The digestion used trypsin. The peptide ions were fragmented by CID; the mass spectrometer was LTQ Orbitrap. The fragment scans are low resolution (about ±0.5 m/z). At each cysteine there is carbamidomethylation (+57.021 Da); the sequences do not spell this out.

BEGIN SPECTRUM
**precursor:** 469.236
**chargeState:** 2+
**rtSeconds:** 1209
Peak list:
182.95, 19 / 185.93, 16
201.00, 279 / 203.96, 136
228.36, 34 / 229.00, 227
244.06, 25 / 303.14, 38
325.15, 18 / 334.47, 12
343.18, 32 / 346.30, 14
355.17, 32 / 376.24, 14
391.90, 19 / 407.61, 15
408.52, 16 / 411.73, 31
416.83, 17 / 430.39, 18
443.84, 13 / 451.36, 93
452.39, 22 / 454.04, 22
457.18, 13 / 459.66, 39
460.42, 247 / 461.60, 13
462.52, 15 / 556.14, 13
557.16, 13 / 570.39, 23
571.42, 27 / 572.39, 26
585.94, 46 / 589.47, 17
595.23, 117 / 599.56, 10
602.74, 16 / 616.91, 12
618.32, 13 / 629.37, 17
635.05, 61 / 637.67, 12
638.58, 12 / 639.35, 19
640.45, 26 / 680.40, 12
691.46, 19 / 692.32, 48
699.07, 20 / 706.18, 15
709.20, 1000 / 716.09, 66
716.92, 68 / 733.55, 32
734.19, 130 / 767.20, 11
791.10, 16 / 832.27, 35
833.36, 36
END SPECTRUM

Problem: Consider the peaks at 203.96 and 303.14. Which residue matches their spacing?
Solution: With a residue mass of 99.07, valine (V) matches the gap of 99.18.

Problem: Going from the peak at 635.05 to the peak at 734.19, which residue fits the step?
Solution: The separation is 99.14, consistent with valine (V) at residue mass 99.07.

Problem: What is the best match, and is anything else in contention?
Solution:
- DLNEYVGK 99%

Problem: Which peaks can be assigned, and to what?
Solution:
| m/z | ion |
|---|---|
| 203.96 | y2 |
| 303.14 | y3 |
| 595.23 | y5 |
| 709.20 | y6 |
| 355.17 | y6 2+ |
| 411.73 | y7 2+ |
| 229.00 | b2 |
| 343.18 | b3 |
| 635.05 | b5 |
| 734.19 | b6 |
| 454.04 | b4-H2O |
| 201.00 | a2 |
| 460.42 | precursor-H2O 2+ |